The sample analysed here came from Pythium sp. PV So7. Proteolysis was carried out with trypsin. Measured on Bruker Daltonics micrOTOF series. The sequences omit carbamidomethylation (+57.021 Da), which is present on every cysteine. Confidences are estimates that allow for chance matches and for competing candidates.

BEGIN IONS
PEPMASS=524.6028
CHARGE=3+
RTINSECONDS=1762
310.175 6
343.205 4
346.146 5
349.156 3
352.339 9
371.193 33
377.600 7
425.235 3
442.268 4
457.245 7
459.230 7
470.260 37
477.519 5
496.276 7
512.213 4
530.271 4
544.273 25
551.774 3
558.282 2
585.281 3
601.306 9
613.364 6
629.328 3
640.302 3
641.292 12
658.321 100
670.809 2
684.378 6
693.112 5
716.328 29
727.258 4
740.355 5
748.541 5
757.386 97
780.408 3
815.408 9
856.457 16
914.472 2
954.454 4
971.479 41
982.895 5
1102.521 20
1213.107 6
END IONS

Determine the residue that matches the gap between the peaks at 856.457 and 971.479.
Observed 115.022, residue mass 115.027, matched to aspartate (D).

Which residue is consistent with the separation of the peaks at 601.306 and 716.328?
They sit 115.022 apart, and that matches aspartate (D) (residue mass 115.027).

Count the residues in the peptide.
Residue count: 14.

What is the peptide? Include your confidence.
DAALVMDVVNSFYK
Match confidence: confident, 99%

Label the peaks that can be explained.
310.18 = y2 | 346.15 = VMD internal | 371.19 = b4 | 442.27 = a5 | 457.25 = y3 | 459.23 = LVMD internal | 470.26 = b5 | 512.21 = NSFY internal | 544.27 = y4 | 551.77 = y9 2+ | 601.31 = b6 | 640.30 = y5-H2O | 641.29 = y5-NH3 | 658.32 = y5 | 716.33 = b7 | 740.36 = y6-NH3 | 757.39 = y6 | 815.41 = b8 | 856.46 = y7 | 914.47 = b9 | 954.45 = y8-NH3 | 971.48 = y8 | 1102.52 = y9